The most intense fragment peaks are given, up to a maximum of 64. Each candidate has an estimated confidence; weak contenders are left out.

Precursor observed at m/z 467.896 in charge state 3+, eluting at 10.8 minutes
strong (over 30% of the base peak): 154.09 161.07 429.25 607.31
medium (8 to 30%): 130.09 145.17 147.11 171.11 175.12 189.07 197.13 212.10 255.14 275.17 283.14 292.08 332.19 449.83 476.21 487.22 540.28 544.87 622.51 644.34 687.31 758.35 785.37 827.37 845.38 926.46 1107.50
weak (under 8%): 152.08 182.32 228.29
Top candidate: GMMRPNASQPGGAK, probability 0.99
Bonds covered: 9 of 13 | Taxon: Mus musculus | Observed mass: 1400.666 Da
Assignments: 130.09 -> y1-NH3; 147.11 -> y1; 161.07 -> a2; 189.07 -> b2; 212.10 -> PN internal; 275.17 -> y3; 283.14 -> PNA internal; 332.19 -> y4; 429.25 -> y5; 476.21 -> b4; 487.22 -> b9^2; 540.28 -> y6-NH3; 607.31 -> y12^2; 644.34 -> y7; 687.31 -> b6; 758.35 -> b7; 827.37 -> b8-H2O; 845.38 -> b8; 926.46 -> y10

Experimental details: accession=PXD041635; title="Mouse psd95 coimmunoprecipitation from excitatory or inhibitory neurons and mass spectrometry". Organism(s): Mus musculus. Conditions of this sample: genotype: PSD95-GFP knock-in, Cre in vGAT inhibitory neurons; neuron type: inhibitory; extract: GFP nanobody pull-down of PSD95 complexes. The protease here was trypsin. Peptides were fragmented with HCD and the spectra were recorded on LTQ.